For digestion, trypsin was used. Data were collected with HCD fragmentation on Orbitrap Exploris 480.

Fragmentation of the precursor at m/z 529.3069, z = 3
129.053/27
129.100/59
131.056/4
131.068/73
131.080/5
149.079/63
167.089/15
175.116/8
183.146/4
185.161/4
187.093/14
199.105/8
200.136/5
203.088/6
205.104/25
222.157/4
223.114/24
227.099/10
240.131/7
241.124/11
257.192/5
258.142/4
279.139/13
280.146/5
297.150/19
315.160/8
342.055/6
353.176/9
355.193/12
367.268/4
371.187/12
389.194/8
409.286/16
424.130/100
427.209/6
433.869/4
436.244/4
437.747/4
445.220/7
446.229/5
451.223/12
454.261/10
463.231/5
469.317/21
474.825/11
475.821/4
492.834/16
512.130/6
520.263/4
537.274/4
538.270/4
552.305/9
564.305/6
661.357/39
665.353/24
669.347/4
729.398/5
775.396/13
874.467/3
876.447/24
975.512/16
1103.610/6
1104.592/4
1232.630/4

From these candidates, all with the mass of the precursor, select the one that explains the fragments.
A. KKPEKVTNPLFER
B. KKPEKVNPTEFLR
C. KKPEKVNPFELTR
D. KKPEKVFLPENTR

Option: A; peptide: KKPEKVTNPLFER. Matches among the b and y ions: 13 for A, 10 for B, 9 for C and 9 for D.

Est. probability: 0.99
Assignments:
y1 +R 175.116
y3 +FE 451.223
y4 +L 564.305
y5 +P 661.357
y6 +N 775.396
y7 +T 876.447
y8 +V 975.512
y9 +K 1103.610
y9^2+ 552.305
y11^2+ +PE 665.353
y12^2+ +K 729.398
b2 +KK 257.192
b2^2+ 129.100
b8-18^2+ 454.261
internal VTN-18 297.150
internal VTN 315.160
internal KPE 355.193
internal PEKVTN 669.347